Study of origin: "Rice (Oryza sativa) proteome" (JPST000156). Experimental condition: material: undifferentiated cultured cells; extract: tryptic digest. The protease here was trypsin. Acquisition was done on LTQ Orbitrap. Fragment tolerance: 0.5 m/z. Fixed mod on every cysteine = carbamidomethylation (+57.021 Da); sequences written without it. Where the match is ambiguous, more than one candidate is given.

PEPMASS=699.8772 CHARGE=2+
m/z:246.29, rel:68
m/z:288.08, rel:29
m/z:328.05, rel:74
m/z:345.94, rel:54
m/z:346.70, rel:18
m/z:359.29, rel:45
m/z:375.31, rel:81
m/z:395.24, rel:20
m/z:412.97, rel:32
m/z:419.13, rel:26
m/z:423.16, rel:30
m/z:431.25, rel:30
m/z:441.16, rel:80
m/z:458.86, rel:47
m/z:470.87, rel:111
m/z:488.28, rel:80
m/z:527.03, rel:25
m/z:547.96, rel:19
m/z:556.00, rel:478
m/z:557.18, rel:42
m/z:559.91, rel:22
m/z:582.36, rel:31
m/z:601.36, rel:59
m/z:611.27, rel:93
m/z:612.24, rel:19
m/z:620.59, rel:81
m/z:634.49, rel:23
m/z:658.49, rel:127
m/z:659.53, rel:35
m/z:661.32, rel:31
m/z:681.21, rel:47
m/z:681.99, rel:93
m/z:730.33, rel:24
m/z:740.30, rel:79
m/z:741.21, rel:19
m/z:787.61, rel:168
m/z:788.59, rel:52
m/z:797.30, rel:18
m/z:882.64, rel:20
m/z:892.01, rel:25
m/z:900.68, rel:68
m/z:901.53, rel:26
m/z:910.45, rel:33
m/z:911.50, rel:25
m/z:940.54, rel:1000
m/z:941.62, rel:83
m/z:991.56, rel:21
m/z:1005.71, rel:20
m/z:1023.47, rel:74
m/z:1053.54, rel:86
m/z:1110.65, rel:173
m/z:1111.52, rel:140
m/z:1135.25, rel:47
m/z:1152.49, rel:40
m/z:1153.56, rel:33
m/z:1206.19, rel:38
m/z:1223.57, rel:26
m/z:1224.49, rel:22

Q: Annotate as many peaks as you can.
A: y(3) 359.29, y(5) 601.36, y(6) 730.33, y(8) 940.54, y(8) 2+ 470.87, y(9) 1053.54, b(3) 345.94, b(5) 556.00, b(3)-H2O 328.05, b(4)-H2O 441.16, a(4) 431.25, b(5) M+1 557.18, y(8) M+1 941.62

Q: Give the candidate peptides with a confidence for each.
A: ESEIPLEELLAR
Certainty: 0.99